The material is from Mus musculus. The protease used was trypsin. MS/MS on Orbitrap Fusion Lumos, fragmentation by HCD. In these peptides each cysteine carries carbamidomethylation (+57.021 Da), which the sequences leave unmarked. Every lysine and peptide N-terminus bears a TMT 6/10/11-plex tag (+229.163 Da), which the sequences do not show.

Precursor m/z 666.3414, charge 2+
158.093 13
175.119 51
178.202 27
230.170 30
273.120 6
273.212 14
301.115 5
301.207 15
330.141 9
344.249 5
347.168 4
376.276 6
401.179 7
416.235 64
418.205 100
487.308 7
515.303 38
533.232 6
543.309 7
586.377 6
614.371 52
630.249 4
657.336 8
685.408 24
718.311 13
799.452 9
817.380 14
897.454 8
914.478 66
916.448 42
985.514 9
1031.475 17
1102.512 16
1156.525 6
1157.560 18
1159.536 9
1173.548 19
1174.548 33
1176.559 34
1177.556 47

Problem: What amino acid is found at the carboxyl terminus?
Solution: Arginine, written R.

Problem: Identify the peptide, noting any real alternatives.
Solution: ADVVANDAGDR, probability 99%

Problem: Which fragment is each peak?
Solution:
* 175.119 = y1
* 347.168 = y3
* 418.205 = y4
* 533.232 = y5
* 718.311 = y7
* 817.380 = y8
* 916.448 = y9
* 1031.475 = y10
* 301.207 = b1
* 416.235 = b2
* 515.303 = b3
* 614.371 = b4
* 685.408 = b5
* 799.452 = b6
* 914.478 = b7
* 985.514 = b8
* 1157.560 = b10
* 158.093 = y1-NH3
* 273.120 = y2-NH3
* 330.141 = y3-NH3
* 401.179 = y4-NH3
* 630.249 = y6-NH3
* 897.454 = b7-NH3
* 273.212 = a1
* 487.308 = a3
* 586.377 = a4
* 657.336 = parent-H2O++
* 301.115 = int AND
* 230.170 = whole tag

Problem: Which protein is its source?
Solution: Heat shock 70 kDa protein 14 (Hspa14, Q99M31), residues 23 to 33.

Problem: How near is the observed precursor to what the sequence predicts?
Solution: The expected m/z is 666.3413, making the error +0.2 ppm.

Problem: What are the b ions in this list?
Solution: b1, b2, b3, b4, b5, b6, b7, b8 and b10.

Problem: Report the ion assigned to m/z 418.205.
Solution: m/z 418.205: y4, the last 4 residues (AGDR), charge 1+.